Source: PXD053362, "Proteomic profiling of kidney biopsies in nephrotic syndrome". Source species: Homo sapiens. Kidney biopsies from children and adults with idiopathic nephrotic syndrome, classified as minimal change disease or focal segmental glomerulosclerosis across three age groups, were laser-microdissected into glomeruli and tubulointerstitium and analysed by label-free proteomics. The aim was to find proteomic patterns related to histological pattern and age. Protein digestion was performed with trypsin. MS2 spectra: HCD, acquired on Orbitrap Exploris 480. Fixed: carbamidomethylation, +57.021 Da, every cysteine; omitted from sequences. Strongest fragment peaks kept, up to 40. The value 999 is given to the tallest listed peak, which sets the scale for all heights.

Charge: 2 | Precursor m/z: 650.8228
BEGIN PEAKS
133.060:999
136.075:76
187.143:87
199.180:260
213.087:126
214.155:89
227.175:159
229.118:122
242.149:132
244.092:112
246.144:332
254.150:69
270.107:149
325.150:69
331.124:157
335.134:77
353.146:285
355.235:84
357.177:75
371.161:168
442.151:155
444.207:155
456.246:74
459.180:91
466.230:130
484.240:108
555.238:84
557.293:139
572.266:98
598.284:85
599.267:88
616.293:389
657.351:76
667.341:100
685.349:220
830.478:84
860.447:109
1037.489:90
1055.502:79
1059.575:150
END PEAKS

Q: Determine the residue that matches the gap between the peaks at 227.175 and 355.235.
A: Subtraction gives 128.060, which matches the residue mass of glutamine (Q) (128.059).

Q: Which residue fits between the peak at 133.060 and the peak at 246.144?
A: The interval measures 113.084 and matches leucine or isoleucine (L/I), residue mass 113.084.

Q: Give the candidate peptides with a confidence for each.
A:
1) LLQDSGAPDGTLN	0.99

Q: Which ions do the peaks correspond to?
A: 133.060 y1, 199.180 a2, 213.087 PD internal, 214.155 LQ-CO internal, 227.175 b2, 229.118 y2-NH3, 242.149 LQ internal, 244.092 QD internal, 246.144 y2, 270.107 PDG internal, 331.124 QDS internal, 355.235 b3, 357.177 LQD internal, 444.207 LQDS internal, 484.240 PDGTL internal, 557.293 b5, 598.284 y6-H2O, 599.267 y6-NH3, 616.293 y6, 657.351 a7, 667.341 b7-H2O, 685.349 b7, 1037.489 b11-H2O, 1055.502 b11